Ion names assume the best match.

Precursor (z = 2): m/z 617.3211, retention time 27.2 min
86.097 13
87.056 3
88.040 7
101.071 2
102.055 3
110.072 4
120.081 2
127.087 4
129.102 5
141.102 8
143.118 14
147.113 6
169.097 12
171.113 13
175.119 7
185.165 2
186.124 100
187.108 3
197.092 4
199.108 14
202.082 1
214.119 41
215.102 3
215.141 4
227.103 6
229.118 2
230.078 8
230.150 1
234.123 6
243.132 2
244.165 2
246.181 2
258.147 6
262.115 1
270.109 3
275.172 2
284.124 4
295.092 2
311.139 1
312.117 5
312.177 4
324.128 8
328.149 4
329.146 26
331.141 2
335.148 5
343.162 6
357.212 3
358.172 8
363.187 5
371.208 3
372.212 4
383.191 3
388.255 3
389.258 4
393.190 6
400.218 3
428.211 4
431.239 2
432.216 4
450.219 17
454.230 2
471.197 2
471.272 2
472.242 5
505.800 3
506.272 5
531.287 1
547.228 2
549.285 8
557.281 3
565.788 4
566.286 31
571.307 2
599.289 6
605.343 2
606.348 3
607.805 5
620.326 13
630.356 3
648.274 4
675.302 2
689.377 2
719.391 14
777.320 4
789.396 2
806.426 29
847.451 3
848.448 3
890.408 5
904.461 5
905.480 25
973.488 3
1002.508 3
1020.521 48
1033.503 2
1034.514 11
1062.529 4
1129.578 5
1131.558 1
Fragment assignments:
a1	87.056
Imm-D	88.040
y1-H2O	129.102
int. VA-CO	143.118
y1	147.113
int. VS-H2O	169.097
int. VA	171.113
a2	186.124
int. VS	187.108
b2-NH3	197.092
b2	214.119
int. VD	215.102
int. SVA	258.147
b3-NH3	312.117
b3	329.146
int. VSVA	357.212
y3	363.187
a4	400.218
b4	428.211
y4	450.219
y5	549.285
y6	620.326
y7	719.391
y8-NH3	789.396
y8	806.426
y10-H2O	1002.508
y10	1020.521
Possible sequences:
1. NVDVSVAVSTDK (prob. 99%)
Modifications: none
Theoretical neutral mass: 1232.6248 Da
Mass error: +2.3 ppm
Intensity explained: 54%
Bond coverage: 9 of 11
Taxon: Psylliodes chrysocephalus
Order taken from the database: N1-V2, T10-D11

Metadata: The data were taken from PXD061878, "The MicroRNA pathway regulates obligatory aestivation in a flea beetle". Sampled organism(s): Psylliodes chrysocephalus. Conditions of this sample: material: whole body, adult females (pool of 4). Enzyme: trypsin. Measured on Q Exactive (HCD).